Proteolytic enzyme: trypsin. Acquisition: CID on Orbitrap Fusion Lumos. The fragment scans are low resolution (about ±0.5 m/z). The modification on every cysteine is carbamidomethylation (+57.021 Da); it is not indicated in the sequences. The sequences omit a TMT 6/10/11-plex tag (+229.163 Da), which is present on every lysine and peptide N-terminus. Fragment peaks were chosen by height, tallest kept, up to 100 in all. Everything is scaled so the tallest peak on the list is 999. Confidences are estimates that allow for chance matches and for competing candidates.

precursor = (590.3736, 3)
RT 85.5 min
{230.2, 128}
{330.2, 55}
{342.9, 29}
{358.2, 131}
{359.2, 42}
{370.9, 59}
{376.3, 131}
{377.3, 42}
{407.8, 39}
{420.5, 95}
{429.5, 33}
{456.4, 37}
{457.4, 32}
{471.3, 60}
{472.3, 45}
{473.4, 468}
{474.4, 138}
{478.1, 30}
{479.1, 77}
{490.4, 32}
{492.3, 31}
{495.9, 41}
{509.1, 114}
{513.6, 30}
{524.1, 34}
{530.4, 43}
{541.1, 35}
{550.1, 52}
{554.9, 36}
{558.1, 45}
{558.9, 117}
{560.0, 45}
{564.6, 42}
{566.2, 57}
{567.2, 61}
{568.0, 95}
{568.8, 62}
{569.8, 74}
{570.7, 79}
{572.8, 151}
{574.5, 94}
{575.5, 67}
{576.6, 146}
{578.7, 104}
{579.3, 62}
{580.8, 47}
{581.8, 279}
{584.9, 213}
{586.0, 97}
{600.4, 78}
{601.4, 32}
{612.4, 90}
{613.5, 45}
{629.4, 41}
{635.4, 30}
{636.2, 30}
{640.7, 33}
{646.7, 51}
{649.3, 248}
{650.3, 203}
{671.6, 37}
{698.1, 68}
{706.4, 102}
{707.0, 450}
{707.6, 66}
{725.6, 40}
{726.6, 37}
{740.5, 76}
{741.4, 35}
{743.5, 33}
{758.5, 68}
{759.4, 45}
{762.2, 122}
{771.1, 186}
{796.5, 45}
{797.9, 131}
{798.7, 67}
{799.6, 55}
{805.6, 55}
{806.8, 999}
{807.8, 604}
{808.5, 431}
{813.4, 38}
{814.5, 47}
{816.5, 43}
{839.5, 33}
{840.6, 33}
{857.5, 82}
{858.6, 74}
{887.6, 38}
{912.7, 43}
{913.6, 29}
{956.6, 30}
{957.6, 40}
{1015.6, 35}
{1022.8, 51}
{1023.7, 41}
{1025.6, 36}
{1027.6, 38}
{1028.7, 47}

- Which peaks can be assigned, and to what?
  358.2	b_1
359.2	b_1 13C
376.3	y_1
377.3	y_1 13C
420.5	b_6-18^2
471.3	b_2
473.4	y_2
474.4	y_2 13C
576.6	y_9-18^2
600.4	b_3
601.4	b_3 13C
612.4	y_3-17
613.5	y_3-17 13C
629.4	y_3
649.3	b_10^2
671.6	b_4
706.4	y_11^2
758.5	b_5
857.5	b_6
912.7	y_6
913.6	y_6 13C
956.6	b_7
1027.6	b_8

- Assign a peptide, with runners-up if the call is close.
  QIEASVVAIRPK
How sure: 99%

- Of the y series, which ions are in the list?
  y1, y2, y3, y6 and y11.

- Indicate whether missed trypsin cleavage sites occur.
  The peptide contains none.

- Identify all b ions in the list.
  b1, b2, b3, b4, b5, b6, b7, b8 and b10.

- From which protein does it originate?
  Trophinin (TRO, Q12816), residues 287 to 298.